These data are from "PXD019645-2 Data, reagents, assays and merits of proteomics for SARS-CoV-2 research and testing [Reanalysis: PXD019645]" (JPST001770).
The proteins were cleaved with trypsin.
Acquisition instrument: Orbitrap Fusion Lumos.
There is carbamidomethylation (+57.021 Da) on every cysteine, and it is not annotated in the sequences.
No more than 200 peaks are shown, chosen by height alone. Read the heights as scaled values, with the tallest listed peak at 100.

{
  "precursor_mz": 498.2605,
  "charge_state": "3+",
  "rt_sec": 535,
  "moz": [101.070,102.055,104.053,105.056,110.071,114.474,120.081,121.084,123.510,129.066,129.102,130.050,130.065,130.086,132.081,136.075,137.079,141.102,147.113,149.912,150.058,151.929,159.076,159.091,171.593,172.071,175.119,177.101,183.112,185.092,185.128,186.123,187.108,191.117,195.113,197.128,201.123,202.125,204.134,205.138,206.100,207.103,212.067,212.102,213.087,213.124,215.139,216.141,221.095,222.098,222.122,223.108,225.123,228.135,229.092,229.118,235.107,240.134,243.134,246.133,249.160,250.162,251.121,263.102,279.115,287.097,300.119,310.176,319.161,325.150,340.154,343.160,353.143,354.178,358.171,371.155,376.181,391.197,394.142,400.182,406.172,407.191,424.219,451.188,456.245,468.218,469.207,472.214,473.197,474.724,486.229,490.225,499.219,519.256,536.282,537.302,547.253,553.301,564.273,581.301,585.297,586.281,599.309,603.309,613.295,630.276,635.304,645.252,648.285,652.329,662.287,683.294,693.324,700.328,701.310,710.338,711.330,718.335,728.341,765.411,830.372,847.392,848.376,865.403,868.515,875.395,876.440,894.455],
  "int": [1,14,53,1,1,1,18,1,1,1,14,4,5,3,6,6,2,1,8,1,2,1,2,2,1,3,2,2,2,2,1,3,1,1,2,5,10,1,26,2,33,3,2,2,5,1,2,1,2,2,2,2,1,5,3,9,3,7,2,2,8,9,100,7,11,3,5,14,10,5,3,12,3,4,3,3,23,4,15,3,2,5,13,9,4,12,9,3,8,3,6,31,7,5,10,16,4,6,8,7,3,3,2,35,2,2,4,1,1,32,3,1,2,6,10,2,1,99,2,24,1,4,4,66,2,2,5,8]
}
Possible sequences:
  EKNNLEIDLNYK, 99%
Mods: none; Chemical formula: C65H105N17O23; Calculated monoisotopic mass: 1491.7569 Da; Mass error: +1.8 ppm; Bonds covered: 8 of 11
Fragment ions: y1 (147.113); y2 (310.176); y3 (424.219); y4 (537.302); y5 (652.329); y6 (765.411); y7 (894.455); b4 (486.229); b5 (599.309); y1-18 (129.102); y1-17 (130.086); y3-17 (407.191); y5-17 (635.304); y7-18 (876.440); b2-18 (240.134); b3-18 (354.178); b4-18 (468.218); b4-17 (469.207); b4-17^2+ (235.107); b5-18 (581.301); b6-18 (710.338); b6-17 (711.330); a1 (102.055); internal DLN (343.160); internal LNY (391.197); internal IDLN (456.245); immonium Y (136.075); immonium Y isotope (137.079)